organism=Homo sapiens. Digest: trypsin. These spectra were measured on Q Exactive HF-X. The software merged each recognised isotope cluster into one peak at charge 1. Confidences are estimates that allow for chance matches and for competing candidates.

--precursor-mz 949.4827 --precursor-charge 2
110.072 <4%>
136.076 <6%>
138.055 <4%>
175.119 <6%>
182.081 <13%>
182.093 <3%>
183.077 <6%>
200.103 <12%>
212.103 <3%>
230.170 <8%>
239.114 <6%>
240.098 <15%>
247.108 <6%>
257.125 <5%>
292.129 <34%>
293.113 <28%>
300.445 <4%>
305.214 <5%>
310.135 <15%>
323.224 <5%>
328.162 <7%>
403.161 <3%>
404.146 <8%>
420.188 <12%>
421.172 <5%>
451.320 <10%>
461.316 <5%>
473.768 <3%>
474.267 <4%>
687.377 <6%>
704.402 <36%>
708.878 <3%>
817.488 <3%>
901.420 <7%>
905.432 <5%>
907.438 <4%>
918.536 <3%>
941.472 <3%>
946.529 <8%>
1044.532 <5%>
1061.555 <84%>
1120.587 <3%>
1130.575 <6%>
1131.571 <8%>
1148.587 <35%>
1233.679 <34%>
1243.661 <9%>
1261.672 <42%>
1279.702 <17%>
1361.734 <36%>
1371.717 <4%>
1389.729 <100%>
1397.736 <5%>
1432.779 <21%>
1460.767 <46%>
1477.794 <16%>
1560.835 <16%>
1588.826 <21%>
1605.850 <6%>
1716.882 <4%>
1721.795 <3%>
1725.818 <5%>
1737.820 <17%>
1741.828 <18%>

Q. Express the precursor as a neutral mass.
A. (m/z − 1.00728) × 2 = 1896.951 Da.

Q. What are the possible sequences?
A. [TMTpro]-RQDLEDSLQAQQY [0.99]

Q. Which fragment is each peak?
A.
b9: 1389.729
b6: 1061.555
b10: 1460.767
b8: 1261.672
a9: 1361.734
b3: 704.402
b7: 1148.587
y2-H2O: 292.129
a8: 1233.679
y2-NH3: 293.113
b11: 1588.826
a10: 1432.779
a11: 1560.835
y1: 182.081
y3-H2O: 420.188
internal-QA: 200.103
b8-H2O: 1243.661
b5: 946.529
b7-H2O M+1: 1131.571
internal-QAQ: 328.162
imm(Y): 136.076
b3-NH3: 687.377
b7-H2O: 1130.575
b6-NH3: 1044.532
intact tag: 305.214
b1: 461.316
internal-QQ: 257.125
y3-NH3: 421.172
b12: 1716.882
b9-H2O: 1371.717
a5: 918.536
a7: 1120.587
b4: 817.488

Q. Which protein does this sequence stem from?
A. Spectrin alpha chain, non-erythrocytic 1 (SPTAN1, Q13813), residues 883 to 895.

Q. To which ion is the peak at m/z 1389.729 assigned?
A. m/z 1389.729 is due to b9, that is, the first 9 residues (RQDLEDSLQ), charge 1+.

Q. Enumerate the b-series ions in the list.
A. b1, b3, b4, b5, b6, b7, b8, b9, b10, b11 and b12.

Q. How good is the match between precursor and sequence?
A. +0.3 ppm, based on a calculated m/z of 949.4824.